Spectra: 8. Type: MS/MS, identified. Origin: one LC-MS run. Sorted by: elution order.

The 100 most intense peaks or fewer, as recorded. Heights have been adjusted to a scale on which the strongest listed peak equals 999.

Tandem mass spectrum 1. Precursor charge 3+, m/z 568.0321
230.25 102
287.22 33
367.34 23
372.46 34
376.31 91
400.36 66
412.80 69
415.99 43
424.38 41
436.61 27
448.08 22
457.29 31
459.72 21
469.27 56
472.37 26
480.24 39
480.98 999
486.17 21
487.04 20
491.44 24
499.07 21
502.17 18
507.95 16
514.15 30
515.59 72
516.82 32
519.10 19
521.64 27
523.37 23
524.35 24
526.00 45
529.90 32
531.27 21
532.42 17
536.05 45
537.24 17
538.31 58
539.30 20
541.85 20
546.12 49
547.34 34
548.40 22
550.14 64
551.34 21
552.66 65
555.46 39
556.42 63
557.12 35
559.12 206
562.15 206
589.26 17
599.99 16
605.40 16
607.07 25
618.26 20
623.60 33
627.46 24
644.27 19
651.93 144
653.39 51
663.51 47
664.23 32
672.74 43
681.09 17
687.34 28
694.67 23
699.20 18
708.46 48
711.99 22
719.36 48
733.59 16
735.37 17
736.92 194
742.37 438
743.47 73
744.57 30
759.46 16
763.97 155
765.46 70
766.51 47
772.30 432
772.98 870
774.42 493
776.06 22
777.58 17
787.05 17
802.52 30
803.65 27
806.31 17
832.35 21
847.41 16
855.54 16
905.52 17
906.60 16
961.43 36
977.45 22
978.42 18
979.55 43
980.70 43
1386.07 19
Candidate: [TMT6plex]-GLGGIDLNK[TMT6plex]K[TMT6plex] - 99%
From protein: UDP-N-acetylglucosamine--dolichyl-phosphate N-acetylglucosaminephosphotransferase (PAPYR_813, A0ABQ8UUJ2)
Assigned peaks:
  287.22 b1
  376.31 y1
  400.36 b2
  457.29 b3
  480.98 y4++
  562.15 precursor-H2O+++
  623.60 y7++
  627.46 b5
  651.93 y8++
  708.46 y9++
  742.37 b6
  743.47 b6 M+1
  855.54 b7

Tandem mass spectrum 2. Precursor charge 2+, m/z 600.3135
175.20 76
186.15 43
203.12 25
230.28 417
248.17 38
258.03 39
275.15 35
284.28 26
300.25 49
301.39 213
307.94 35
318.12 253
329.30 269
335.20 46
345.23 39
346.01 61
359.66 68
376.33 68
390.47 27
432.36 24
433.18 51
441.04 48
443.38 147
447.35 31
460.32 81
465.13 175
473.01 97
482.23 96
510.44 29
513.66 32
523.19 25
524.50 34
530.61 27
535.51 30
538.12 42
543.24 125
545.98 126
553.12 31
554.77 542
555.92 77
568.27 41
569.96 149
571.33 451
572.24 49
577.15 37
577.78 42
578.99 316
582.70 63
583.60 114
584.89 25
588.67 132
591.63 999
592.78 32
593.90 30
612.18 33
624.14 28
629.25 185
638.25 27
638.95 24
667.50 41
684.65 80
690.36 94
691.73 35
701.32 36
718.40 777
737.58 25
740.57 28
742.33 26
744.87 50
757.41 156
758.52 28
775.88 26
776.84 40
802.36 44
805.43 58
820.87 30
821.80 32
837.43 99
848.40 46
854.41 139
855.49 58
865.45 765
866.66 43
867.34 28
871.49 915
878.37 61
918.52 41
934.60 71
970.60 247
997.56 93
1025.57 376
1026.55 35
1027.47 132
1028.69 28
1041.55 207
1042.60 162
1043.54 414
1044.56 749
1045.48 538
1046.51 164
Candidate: [TMT6plex]-VNQFFC[Carbamidomethyl]R - 99%
From protein: Exosome complex exonuclease RRP44 (PAPYR_4419, A0ABQ8ULG3)
Assigned peaks:
  175.20 y1
  301.39 a1
  318.12 y2-NH3
  329.30 b1
  335.20 y2
  443.38 b2
  482.23 y3
  571.33 b3
  572.24 b3 M+1
  591.63 precursor-H2O++
  629.25 y4
  718.40 b4
  757.41 y5
  758.52 y5 M+1
  854.41 y6-NH3
  855.49 y6-NH3 M+1
  865.45 b5
  871.49 y6
  997.56 a6
  1025.57 b6
  1026.55 b6 M+1

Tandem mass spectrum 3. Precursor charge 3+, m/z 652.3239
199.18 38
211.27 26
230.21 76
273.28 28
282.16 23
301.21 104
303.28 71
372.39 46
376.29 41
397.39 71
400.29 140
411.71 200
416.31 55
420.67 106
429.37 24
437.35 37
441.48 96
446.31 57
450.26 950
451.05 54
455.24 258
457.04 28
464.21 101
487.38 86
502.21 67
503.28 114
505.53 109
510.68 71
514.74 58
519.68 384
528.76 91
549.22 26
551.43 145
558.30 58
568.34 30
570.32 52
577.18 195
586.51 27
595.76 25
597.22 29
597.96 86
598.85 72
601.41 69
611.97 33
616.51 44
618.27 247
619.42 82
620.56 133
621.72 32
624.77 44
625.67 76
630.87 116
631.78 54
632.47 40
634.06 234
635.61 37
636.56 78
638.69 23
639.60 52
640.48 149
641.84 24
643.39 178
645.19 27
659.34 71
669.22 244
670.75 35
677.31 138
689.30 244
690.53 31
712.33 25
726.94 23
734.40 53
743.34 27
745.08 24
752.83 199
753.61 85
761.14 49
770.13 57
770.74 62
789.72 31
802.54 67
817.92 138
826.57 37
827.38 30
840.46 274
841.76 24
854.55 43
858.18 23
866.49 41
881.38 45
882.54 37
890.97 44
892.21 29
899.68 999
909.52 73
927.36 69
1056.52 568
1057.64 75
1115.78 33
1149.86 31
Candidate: [TMT6plex]-SDGSTYSEPLADSLQR - 99%
From protein: ceramide glucosyltransferase (PAPYR_7177, A0ABQ8UHK1)
Assigned peaks:
  416.31 y3
  420.67 b6++
  441.48 y8-H2O++
  450.26 y8++
  464.21 b7++
  503.28 y4
  514.74 y9++
  519.68 b8-H2O++
  528.76 b8++
  577.18 b9++
  618.27 y5
  619.42 y5 M+1
  630.87 y11-H2O++
  634.06 b10++
  659.34 b5-H2O
  669.22 b11++
  677.31 b5
  689.30 y6
  817.92 b14-H2O++
  840.46 b6
  899.68 y8
  927.36 b7
  1056.52 b8
  1057.64 b8 M+1

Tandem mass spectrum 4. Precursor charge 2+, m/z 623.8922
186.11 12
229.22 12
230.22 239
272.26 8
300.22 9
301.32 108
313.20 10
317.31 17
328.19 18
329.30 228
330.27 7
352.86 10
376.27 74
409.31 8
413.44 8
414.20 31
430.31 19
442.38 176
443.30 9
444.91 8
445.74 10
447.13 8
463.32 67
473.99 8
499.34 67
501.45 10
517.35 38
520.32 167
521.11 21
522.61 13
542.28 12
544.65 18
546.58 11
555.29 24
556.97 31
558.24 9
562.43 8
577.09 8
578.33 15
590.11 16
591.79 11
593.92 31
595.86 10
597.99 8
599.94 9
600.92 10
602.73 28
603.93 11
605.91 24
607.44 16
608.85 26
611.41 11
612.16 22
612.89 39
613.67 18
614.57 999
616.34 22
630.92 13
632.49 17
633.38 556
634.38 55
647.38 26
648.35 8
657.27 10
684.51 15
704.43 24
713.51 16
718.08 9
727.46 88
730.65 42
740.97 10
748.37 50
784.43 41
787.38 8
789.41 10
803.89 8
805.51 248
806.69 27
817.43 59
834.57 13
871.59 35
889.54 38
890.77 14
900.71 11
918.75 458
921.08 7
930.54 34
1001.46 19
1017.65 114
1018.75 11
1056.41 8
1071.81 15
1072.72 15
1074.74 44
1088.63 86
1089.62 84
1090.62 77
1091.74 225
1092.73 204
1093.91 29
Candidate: [TMT6plex]-VLGDLGSK[TMT6plex] - 99%
From protein: signal-recognition-particle GTPase (PAPYR_2106, A0ABQ8UQT5)
Assigned peaks:
  301.32 a1
  329.30 b1
  376.27 y1
  442.38 b2
  443.30 b2 M+1
  463.32 y2
  499.34 b3
  520.32 y3
  616.34 y4-NH3
  633.38 y4
  634.38 y4 M+1
  727.46 b5
  748.37 y5
  784.43 b6
  805.51 y6
  806.69 y6 M+1
  871.59 b7
  918.75 y7

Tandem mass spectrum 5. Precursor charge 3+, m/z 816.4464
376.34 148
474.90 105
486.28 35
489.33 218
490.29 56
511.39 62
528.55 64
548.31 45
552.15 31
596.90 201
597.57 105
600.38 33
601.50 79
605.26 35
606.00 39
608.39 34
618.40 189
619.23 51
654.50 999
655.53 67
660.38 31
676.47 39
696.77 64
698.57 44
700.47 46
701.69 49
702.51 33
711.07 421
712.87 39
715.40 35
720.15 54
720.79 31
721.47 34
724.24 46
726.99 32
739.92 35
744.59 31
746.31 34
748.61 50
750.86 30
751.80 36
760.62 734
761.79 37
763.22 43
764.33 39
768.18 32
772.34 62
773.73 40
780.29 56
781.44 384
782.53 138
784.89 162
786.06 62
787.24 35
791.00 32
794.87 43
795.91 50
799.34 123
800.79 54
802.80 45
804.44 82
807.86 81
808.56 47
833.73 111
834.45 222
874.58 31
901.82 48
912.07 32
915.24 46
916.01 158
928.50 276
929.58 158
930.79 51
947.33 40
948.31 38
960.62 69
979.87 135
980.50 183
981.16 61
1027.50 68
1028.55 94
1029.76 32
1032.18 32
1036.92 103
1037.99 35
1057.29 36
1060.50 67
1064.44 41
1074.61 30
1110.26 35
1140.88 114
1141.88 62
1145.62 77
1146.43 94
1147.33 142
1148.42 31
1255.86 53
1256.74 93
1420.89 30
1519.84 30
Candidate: [TMT6plex]-AARPPPEEDDIVFYELK[TMT6plex] - 99%
From protein: Uncharacterized protein (PAPYR_1529, A0ABQ8UYL8)
Assigned peaks:
  376.34 y1
  474.90 b7++
  489.33 y2
  490.29 y2 M+1
  596.90 b9++
  600.38 y3-H2O
  608.39 b4-NH3
  618.40 y3
  619.23 y3 M+1
  654.50 b10++
  711.07 b11++
  760.62 b12++
  781.44 y4
  782.53 y4 M+1
  833.73 b13++
  912.07 y13++
  928.50 y5
  929.58 y5 M+1
  960.62 y14++
  979.87 b15++
  1036.92 b16++
  1140.88 y7
  1141.88 y7 M+1
  1519.84 b12

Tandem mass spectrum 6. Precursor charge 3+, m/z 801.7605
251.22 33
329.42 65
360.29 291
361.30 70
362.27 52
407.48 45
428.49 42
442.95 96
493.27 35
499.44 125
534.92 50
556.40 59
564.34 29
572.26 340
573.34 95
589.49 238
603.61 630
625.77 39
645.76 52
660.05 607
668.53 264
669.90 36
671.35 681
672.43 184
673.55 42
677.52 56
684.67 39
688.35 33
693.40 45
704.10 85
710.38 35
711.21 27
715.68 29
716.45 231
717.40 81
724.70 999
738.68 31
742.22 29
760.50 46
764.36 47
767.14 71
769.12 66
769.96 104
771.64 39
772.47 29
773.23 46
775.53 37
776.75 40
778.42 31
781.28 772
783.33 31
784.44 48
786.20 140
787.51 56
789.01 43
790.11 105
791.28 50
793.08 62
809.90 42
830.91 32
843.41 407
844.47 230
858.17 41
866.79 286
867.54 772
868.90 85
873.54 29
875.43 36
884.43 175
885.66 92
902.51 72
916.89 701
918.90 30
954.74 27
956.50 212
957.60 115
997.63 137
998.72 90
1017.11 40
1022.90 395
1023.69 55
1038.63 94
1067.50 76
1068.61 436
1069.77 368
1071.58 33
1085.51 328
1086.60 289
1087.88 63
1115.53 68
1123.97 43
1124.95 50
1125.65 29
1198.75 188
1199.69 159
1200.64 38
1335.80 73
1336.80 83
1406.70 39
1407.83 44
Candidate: [TMT6plex]-VVAGC[Carbamidomethyl]PALAHLELGDVPDGQR - 99%
From protein: F-box domain-containing protein (PAPYR_2939, A0ABQ8URL0)
Assigned peaks:
  360.29 y3
  361.30 y3 M+1
  442.95 b7++
  499.44 b3
  556.40 b4
  572.26 y5
  573.34 y5 M+1
  603.61 b10++
  660.05 b11++
  668.53 y12++
  671.35 y6
  672.43 y6 M+1
  704.10 y13++
  716.45 b5
  717.40 b5 M+1
  724.70 b12++
  760.50 y14++
  781.28 b13++
  843.41 y8
  866.79 b15++
  884.43 b7
  916.89 b16++
  956.50 y9
  957.60 y9 M+1
  997.63 b8
  998.72 b8 M+1
  1022.90 b18++
  1067.50 y10-H2O
  1068.61 b9
  1069.77 b9 M+1
  1085.51 y10
  1198.75 y11
  1199.69 y11 M+1
  1335.80 y12
  1406.70 y13

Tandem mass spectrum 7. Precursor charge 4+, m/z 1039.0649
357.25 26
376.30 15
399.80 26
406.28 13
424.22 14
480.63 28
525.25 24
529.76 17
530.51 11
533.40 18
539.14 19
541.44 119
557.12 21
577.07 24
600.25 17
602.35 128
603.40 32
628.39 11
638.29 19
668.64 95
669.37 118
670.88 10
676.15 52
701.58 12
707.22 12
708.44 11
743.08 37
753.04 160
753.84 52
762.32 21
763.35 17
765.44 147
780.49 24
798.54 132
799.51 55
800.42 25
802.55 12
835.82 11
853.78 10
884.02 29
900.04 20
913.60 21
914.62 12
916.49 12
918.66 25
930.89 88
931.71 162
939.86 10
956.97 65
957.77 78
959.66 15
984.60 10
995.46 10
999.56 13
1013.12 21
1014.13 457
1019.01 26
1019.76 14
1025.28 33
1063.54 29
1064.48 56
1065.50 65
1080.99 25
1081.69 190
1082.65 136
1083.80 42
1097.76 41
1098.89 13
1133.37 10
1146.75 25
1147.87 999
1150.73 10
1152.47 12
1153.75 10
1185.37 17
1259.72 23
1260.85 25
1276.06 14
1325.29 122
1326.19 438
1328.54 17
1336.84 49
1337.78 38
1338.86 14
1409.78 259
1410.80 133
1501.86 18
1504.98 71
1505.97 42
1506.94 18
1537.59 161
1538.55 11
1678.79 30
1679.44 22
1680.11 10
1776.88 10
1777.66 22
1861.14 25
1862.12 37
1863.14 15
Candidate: [TMT6plex]-K[TMT6plex]ADADVPVTEIAEDIPAVPC[Carbamidomethyl]VPAPSAPADPVPEK[TMT6plex] - 99%
From protein: protein-tyrosine-phosphatase (PAPYR_2310, A0ABQ8UQ43)
Assigned peaks:
  399.80 y5++
  541.44 y8++
  577.07 y9++
  602.35 y3
  603.40 y3 M+1
  743.08 b10++
  753.04 y13++
  780.49 y5-H2O
  798.54 y5
  913.60 y6
  914.62 y6 M+1
  930.89 y16++
  956.97 b14++
  1081.69 y8
  1082.65 y8 M+1
  1097.76 b17++
  1325.29 b21++
  1326.19 y24-H2O++
  1336.84 y11
  1504.98 y13
  1505.97 y13 M+1
  1861.14 y16

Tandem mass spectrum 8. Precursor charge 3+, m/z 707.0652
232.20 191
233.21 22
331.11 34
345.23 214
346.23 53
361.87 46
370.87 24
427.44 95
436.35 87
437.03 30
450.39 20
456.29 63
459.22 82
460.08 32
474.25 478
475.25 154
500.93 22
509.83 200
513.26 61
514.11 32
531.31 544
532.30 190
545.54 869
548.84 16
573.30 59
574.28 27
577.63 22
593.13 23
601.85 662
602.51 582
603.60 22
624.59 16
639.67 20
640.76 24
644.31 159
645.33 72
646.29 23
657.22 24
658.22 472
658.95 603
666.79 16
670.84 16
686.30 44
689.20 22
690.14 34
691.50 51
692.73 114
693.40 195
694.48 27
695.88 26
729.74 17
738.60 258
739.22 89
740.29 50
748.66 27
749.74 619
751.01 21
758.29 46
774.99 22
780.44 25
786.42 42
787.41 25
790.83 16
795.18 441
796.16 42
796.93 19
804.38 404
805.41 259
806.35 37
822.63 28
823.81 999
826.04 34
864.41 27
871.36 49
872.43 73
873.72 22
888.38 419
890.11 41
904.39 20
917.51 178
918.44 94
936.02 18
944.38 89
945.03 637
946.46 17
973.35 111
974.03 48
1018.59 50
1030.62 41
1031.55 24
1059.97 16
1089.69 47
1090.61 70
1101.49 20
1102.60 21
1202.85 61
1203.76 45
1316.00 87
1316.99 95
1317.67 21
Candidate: [TMT6plex]-ASAPTTLFALLC[Carbamidomethyl]LGEIGR - 99%
From protein: Cullin-associated NEDD8-dissociated protein 1 (PAPYR_1660, A0ABQ8UUC3)
Assigned peaks:
  232.20 y2
  345.23 y3
  436.35 b7++
  456.29 y4-H2O
  459.22 b3 or y8++
  474.25 y4
  475.25 y4 M+1
  509.83 b8++
  513.26 y5-H2O
  531.31 y5
  532.30 y5 M+1
  545.54 b9++
  601.85 b10++
  644.31 y6
  645.33 y6 M+1
  658.22 b11++
  738.60 b12++
  795.18 b13++
  804.38 y7
  805.41 y7 M+1
  823.81 b14++
  888.38 b15++
  917.51 y8
  918.44 y8 M+1
  945.03 b16++
  973.35 b17++
  1018.59 b8
  1030.62 y9
  1031.55 y9 M+1
  1089.69 b9
  1202.85 b10
  1203.76 b10 M+1

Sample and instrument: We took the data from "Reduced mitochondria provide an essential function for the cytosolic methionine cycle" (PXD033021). The analysed material came from Paratrimastix pyriformis. Sample details: material: cells; tmt channels: differential centrifugation subcellular fractions (LOPIT). The peptides result from digestion with trypsin. Spectra were recorded on Orbitrap Fusion using CID fragmentation. Fragments were measured at unit resolution, so match them within 0.5 m/z.